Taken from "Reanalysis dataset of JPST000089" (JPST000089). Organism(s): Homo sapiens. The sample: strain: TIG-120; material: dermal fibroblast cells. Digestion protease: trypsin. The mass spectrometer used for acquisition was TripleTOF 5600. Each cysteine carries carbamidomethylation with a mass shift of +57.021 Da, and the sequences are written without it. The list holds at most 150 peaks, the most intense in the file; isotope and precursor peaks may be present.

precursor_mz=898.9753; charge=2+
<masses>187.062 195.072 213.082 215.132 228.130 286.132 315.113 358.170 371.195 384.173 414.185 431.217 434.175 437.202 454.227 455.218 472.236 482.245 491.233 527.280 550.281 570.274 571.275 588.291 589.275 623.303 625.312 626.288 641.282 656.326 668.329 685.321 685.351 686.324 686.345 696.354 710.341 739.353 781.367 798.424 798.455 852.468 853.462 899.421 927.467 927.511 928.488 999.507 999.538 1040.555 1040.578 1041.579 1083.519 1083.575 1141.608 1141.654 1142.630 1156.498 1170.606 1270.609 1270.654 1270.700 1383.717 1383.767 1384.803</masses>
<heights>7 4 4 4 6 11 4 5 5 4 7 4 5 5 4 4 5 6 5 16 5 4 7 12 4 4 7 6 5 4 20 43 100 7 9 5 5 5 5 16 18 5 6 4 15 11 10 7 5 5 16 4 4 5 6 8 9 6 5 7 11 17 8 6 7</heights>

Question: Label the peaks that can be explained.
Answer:
- y(4), 491.233
- y(5), 588.291
- y(6), 685.351
- y(7), 798.424
- y(8), 927.467
- y(9), 1040.555
- y(10), 1141.608
- y(11), 1270.654
- y(12), 1383.717
- b(5), 527.280
- b(6), 656.326
- b(9), 999.507
- y(5)-NH3, 571.275
- y(6)-NH3, 668.329
- b(7)-H2O, 739.353
- internal-PGC, 315.113
- internal-QLE, 371.195
- internal-QLET, 472.236

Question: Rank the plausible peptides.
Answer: DAVQLETLELPPGCVR, 99%